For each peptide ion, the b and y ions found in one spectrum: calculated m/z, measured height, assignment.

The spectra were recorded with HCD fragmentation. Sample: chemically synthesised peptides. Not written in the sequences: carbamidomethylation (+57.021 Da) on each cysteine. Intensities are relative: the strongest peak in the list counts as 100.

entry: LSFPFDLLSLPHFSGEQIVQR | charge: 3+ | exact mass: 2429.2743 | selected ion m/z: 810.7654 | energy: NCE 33
#mass/charge	RelativeIntensity	annotation
175.119	10	y1
201.123	29	b2
303.178	8	y2
348.192	3	b3
402.246	9	y3
445.245	14	b4
515.330	3	y4
592.313	2	b5
600.810	20	y10^2
643.389	11	y5
649.336	64	y11^2
705.878	6	y12^2
707.340	1	b6
749.394	14	y13^2
772.431	2	y6
805.936	14	y14^2
820.424	1	b7
829.453	14	y7
862.478	12	y15^2
916.485	43	y8
919.992	16	y16^2
933.508	1	b8
993.526	15	y17^2
1020.540	1	b9
1042.052	19	y18^2
1063.553	39	y9
1064.559	23	b19^2
1115.586	1	y19^2
1159.102	1	y20^2
1200.612	12	y10
1297.665	100	y11
1410.749	6	y12
1497.781	11	y13
1610.865	3	y14

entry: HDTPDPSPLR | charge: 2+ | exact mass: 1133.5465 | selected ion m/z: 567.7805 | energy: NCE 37
#mass/charge	RelativeIntensity	annotation
175.119	8	y1
253.093	52	b2
285.174	1	y5^2
288.203	1	y2
332.140	1	b6^2
354.141	10	b3
385.256	3	y3
391.214	1	y7^2
441.738	1	y8^2
451.194	1	b4
472.288	1	y4
566.221	7	b5
569.341	100	y5
684.367	1	y6
750.305	1	b7
781.420	6	y7
882.468	7	y8
960.442	1	b9
997.495	6	y9

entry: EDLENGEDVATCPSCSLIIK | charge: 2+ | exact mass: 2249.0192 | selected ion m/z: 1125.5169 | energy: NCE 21
#mass/charge	RelativeIntensity	annotation
147.113	8	y1
260.197	17	y2
373.281	10	y3
486.365	6	y4
573.397	10	y5
601.246	8	b5
787.310	9	b7
882.419	14	y16^2
902.337	18	b8
917.512	87	y8
946.940	17	y17^2
1001.406	36	b9
1072.443	27	b10
1077.543	58	y9
1173.491	22	b11
1178.591	67	y10
1249.628	100	y11
1333.521	18	b12
1348.696	16	y12
1463.723	29	y13
1649.787	11	y15

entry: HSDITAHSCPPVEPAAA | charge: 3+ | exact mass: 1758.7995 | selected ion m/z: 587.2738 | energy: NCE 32
#mass/charge	RelativeIntensity	annotation
161.092	28	y2
225.098	10	b2
232.129	3	y3
329.182	31	y4
340.125	5	b3
381.680	2	b7^2
453.209	5	b4
505.211	54	b9^2
553.738	47	b10^2
602.264	16	b11^2
625.294	8	b6
651.798	49	b12^2
716.320	100	b13^2
762.353	9	b7
764.846	5	b14^2
800.365	1	b15^2
849.385	6	b8
1009.416	31	b9
1106.468	3	b10
1302.590	2	b12
1431.632	2	b13

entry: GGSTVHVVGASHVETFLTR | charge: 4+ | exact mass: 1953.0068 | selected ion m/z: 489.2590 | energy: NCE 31
#mass/charge	RelativeIntensity	annotation
115.050	3	b2
175.119	21	y1
202.082	5	b3
270.132	20	b6^2
276.167	6	y2
319.666	8	b7^2
363.853	5	b12^3
389.251	12	y3
402.198	4	b5
433.230	6	b10^2
433.243	6	y7^2
476.746	4	b11^2
501.772	37	y8^2
518.279	59	y14^3
536.319	15	y4
539.257	14	b6
545.288	19	y9^2
551.302	24	y15^3
580.807	7	y10^2
593.972	7	b18^3
609.317	68	y11^2
637.367	50	y5
658.852	82	y12^2
708.386	52	y13^2
766.409	100	y6
776.915	31	y14^2
794.416	10	b9
865.478	65	y7
1002.537	7	y8
1089.569	6	y9
1316.696	4	y12

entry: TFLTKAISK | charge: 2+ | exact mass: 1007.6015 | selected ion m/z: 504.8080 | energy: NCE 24
#mass/charge	RelativeIntensity	annotation
147.113	8	y1
234.145	12	y2
249.123	63	b2
347.229	2	y3
362.207	10	b3
380.750	31	y7^2
418.266	8	y4
454.284	19	y8^2
463.255	5	b4
546.361	9	y5
591.350	1	b5
647.409	46	y6
662.387	4	b6
760.493	100	y7
775.471	9	b7
862.503	8	b8
907.561	3	y8

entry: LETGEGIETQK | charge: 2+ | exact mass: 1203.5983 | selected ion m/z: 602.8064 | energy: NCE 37
#mass/charge	RelativeIntensity	annotation
147.113	17	y1
243.134	100	b2
275.171	21	y2
344.182	8	b3
376.219	74	y3
401.203	4	b4
505.262	55	y4
587.267	9	b6
618.346	12	y5
675.367	74	y6
804.410	25	y7
861.431	52	y8
962.479	98	y9
1091.521	16	y10

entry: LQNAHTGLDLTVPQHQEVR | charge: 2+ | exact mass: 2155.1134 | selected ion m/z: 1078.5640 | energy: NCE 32
#mass/charge	RelativeIntensity	annotation
175.119	9	y1
242.150	11	b2
274.187	13	y2
356.193	9	b3
403.230	5	y3
427.230	4	b4
531.289	10	y4
564.289	20	b5
665.337	19	b6
668.347	10	y5
835.442	4	b8
865.453	7	y15^2
893.459	100	y7
900.971	5	y16^2
950.469	14	b9
957.993	8	y17^2
992.527	17	y8
1063.553	11	b10
1093.575	21	y9
1164.601	7	b11
1206.659	26	y10
1263.669	13	b12
1321.686	21	y11
1434.770	5	y12
1491.791	30	y13
1592.839	23	y14
1729.898	5	y15

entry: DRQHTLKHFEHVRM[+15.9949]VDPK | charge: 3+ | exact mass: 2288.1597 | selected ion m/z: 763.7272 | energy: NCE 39
#mass/charge	RelativeIntensity	annotation
147.113	35	y1
244.166	100	y2
272.135	5	b2
400.194	4	b3
537.253	5	b4
638.300	4	b5
715.358	9	b11^2
751.385	11	b6
764.892	7	b12^2
842.943	4	b13^2
879.480	17	b7
1016.538	5	b8
1023.508	6	b16^2

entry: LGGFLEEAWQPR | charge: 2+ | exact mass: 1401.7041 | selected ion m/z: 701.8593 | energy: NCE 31
#mass/charge	RelativeIntensity	annotation
171.113	17	b2
175.119	22	y1
228.134	40	b3
272.172	62	y2
375.203	43	b4
400.230	32	y3
488.287	6	b5
586.310	41	y4
657.347	49	y5
746.372	5	b7
786.389	71	y6
817.409	10	b8
915.432	100	y7
1003.488	5	b9
1028.516	57	y8
1175.584	5	y9
1232.606	9	y10
1289.627	12	y11

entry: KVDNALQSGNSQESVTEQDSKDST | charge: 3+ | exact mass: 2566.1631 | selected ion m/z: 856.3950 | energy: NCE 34
#mass/charge	RelativeIntensity	annotation
120.066	35	y1
207.098	24	y2
228.171	22	b2
343.198	37	b3
450.219	46	y4
457.241	20	b4
528.278	49	b5
537.251	70	y5
557.778	28	b11^2
641.362	89	b6
652.278	52	y6
769.420	77	b7
780.337	34	y7
909.380	32	y8
913.474	25	b9
1010.427	100	y9
1027.517	47	b10
1109.496	24	y10
1114.549	25	b11
1196.528	39	y11